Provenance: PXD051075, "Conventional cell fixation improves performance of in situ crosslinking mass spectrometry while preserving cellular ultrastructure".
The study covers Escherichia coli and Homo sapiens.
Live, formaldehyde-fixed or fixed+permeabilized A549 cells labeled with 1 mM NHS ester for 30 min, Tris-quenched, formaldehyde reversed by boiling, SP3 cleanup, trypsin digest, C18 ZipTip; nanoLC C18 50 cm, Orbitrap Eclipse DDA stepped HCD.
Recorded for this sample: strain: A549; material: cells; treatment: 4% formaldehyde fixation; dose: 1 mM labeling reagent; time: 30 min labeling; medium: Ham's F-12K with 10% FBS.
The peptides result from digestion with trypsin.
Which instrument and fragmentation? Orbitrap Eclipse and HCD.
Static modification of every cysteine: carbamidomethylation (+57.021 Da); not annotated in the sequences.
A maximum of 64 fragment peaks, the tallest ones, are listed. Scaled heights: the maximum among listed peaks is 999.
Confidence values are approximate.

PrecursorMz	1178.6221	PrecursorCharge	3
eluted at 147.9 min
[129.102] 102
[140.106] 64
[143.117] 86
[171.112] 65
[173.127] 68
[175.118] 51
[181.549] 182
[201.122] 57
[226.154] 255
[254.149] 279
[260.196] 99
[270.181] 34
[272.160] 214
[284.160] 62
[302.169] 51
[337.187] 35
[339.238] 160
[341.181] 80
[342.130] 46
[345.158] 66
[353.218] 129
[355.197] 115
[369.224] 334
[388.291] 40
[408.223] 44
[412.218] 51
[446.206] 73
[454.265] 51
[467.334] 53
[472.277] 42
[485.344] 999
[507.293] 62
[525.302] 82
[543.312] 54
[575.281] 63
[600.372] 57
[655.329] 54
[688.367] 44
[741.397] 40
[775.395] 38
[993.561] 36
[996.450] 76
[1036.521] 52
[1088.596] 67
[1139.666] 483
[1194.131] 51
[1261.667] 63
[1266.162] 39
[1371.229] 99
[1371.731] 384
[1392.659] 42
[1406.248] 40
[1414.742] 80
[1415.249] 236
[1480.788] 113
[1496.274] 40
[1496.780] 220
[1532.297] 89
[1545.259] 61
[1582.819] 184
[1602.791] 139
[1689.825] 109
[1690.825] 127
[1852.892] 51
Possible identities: {"GITVTAYSPLGSPDRPWAK[Propionyl]PEDPSLLEDPKIK": "35%", "something else": "65%"}
Explained peaks: 260.196 y2 | 388.291 y3 | 485.344 y4 | 600.372 y5 | 1139.666 y10 | 1480.788 y13 | 1194.131 y20^2 | 1266.162 y22^2 | 1371.229 y24^2 | 1414.742 y25^2 | 1496.274 y26^2 | 171.112 b2 | 272.160 b3 | 472.277 b5 | 543.312 b6 | 129.102 y1-18 | 467.334 y4-18 | 254.149 b3-18 | 353.218 b4-18 | 454.265 b5-18 | 525.302 b6-18 | 688.367 b7-18 | 775.395 b8-18 | 143.117 a2 | 173.127 TV-28 internal | 201.122 TV internal | 226.154 PK internal | 284.160 TVT-18 internal | 302.169 TVT internal | 339.238 PKI internal | 341.181 DPK internal | 342.130 PED internal | 355.197 SPLG internal | 655.329 PSLLED internal | 1415.249 y25^2 isotope